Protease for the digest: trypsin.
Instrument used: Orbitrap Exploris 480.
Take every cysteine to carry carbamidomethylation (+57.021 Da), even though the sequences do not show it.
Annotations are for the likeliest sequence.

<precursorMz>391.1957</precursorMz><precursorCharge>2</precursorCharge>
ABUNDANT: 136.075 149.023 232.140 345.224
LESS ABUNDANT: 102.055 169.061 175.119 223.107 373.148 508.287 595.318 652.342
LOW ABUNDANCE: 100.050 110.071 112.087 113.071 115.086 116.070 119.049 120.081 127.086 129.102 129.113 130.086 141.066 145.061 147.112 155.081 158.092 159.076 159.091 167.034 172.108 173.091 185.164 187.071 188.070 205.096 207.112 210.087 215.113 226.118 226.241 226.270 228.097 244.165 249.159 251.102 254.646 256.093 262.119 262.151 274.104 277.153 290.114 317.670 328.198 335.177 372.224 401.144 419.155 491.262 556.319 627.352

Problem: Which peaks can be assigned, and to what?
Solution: {"175.12": "y1", "232.14": "y2", "345.22": "y3", "508.29": "y4", "254.65": "y4(2+)", "595.32": "y5", "652.34": "y6", "187.07": "b2", "274.10": "b3", "158.09": "y1-17", "215.11": "y2-17", "328.20": "y3-17", "491.26": "y4-17", "317.67": "y6-18(2+)", "169.06": "b2-18", "256.09": "b3-18", "419.16": "b4-18", "102.06": "a1", "159.08": "a2", "145.06": "int(GS)", "223.11": "int(SY-28)", "249.16": "int(YL-28)", "251.10": "int(SY)", "277.15": "int(YL)", "112.09": "imm. R-17", "129.11": "imm. R", "136.08": "imm. Y"}

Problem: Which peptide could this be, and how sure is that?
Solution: EGSYLGR (confidence 99%)

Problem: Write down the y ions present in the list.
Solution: y1, y2, y3, y4, y5 and y6.

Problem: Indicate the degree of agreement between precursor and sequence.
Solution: The theoretical value, m/z 391.1956, yields a relative error of +0.3 ppm.

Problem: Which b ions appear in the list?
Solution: b2 and b3.